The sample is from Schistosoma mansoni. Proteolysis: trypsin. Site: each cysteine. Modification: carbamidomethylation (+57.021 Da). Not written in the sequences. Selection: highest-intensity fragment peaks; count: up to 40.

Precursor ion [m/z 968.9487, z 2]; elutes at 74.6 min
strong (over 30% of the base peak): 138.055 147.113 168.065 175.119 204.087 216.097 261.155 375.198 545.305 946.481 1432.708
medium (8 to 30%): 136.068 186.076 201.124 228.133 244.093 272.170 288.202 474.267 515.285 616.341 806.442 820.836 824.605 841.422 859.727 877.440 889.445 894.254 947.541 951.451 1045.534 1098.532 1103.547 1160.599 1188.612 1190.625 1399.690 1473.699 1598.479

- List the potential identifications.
  TTNESNMNVGCLAAVNNK (near certain)

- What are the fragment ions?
  147.11: y1
261.16: y2
375.20: y3
474.27: y4
545.31: y5
616.34: y6
889.45: y8
946.48: y9
1045.53: y10
1473.70: y14-H2O

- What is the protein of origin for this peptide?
  Tetraspanin (A0A5K4FD80), residues 236 to 253.

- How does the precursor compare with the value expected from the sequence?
  Computed m/z 968.9462, giving +2.6 ppm error.